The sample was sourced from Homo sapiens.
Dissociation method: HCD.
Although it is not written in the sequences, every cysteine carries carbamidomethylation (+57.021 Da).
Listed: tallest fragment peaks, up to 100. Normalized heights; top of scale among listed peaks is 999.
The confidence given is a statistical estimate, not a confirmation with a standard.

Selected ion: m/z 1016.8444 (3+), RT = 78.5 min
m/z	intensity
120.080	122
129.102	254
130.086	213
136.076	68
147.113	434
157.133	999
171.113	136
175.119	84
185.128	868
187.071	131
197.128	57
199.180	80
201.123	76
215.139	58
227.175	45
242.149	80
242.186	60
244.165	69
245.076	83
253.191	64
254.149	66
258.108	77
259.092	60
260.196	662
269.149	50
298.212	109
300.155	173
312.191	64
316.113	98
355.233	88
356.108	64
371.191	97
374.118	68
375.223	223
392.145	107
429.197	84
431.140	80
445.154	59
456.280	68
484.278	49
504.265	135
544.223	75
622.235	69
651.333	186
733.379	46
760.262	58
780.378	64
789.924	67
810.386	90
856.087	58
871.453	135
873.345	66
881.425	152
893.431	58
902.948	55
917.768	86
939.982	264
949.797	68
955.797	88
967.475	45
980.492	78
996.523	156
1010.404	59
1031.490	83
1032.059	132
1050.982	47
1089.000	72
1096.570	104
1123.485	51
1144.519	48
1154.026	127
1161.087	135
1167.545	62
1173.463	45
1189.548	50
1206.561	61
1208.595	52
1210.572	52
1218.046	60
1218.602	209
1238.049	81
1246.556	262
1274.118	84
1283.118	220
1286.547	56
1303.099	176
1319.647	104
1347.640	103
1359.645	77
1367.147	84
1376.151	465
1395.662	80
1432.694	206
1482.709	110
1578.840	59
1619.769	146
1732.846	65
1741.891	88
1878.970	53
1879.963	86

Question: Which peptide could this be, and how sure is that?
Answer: ALLGEEDEEALHYLTRVEVTEFEDIK (99%)

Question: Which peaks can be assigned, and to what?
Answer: a2 (157.13), b2 (185.13), y2 (260.20), y23^2+ (1376.15), y1 (147.11), y15^2+ (939.98), y1-H2O (129.10), y3 (375.22), y21^2+ (1283.12), y1-NH3 (130.09), y20^2+ (1218.60), y24^2+ (1432.69), y5 (651.33), internal LGE (300.16), y16^2+ (996.52), y7 (881.43), internal LG (171.11), y14^2+ (871.45), y4 (504.27), y19^2+ (1161.09), internal GE (187.07), immonium F (120.08), b3 (298.21), internal FED (392.15), y18^2+ (1096.57), y22^2+ (1347.64), internal GEE (316.11), b4 (355.23), y14 (1741.89), y23^3+ (917.77), y15 M+1 (1879.96), internal LGEE (429.20), y21-H2O^2+ (1274.12), y23-H2O^2+ (1367.15), internal ED (245.08), internal LL-CO (199.18), internal GEED (431.14), y8 (980.49), internal VT (201.12), a5 (456.28), immonium Y (136.08), internal EED (374.12), y13^2+ (789.92), y6 (780.38), internal EED-H2O (356.11), internal EE (259.09), y2-H2O (242.19), internal DEEA (445.15), y13 (1578.84), internal LT (215.14), internal LT-H2O (197.13), y15 (1878.97), y10 (1208.60), b5 (484.28), y12^2+ (733.38), internal LL (227.18)